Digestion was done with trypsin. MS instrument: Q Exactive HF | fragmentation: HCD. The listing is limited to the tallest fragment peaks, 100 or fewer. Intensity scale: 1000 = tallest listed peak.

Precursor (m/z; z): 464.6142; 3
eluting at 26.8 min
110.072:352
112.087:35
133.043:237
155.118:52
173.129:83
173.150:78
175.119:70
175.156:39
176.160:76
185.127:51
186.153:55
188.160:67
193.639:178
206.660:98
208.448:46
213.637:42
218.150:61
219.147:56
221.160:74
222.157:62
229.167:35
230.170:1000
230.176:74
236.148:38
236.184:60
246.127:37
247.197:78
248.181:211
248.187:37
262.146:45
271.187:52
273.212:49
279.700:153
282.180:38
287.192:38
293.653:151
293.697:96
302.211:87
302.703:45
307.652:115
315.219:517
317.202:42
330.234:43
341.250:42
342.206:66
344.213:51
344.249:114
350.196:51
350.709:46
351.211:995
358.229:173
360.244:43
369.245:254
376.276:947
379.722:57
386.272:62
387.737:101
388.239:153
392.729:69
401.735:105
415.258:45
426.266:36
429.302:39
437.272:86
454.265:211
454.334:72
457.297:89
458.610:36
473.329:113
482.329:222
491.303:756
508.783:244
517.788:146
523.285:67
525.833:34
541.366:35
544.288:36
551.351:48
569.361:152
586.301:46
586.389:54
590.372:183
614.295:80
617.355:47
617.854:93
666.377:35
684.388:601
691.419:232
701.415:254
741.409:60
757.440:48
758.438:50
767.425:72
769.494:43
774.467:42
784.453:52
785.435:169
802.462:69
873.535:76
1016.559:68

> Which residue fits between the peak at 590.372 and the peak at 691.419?
Gap: 101.047 | Match: threonine (T) | Residue mass: 101.048

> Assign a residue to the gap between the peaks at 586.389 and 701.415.
Gap 115.026: aspartate (D), residue mass 115.027.

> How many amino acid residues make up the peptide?
The peptide has 8 residues.

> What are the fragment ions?
y1 +K[TMT6plex]: 376.276
y2 +D: 491.303
y3 +V: 590.372
y4 +T: 691.419
b1 +[TMT6plex]-R: 386.272
b1(2+): 193.639
b3 +LS: 586.389
b3(2+): 293.697
b4 +D: 701.415
b4(2+): 351.211
b5 +T: 802.462
b5(2+): 401.735
b7 +VD: 1016.559
b7(2+): 508.783
b2-NH3: 482.329
b3-NH3: 569.361
b4-NH3: 684.388
b4-H2O(2+): 342.206
b5-H2O: 784.453
b5-NH3: 785.435
b5-H2O(2+): 392.729
a5: 774.467
precursor-H2O(3+): 458.610
immonium R-NH3: 112.087
cleaved tag: 230.170

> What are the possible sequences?
[TMT6plex]-RLSDTVDK[TMT6plex] - 0.99

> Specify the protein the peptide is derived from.
Liprin-alpha-1 (PPFIA1, Q13136), residues 446 to 453.

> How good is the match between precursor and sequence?
m/z (calc) = 464.6135; error = +1.6 ppm.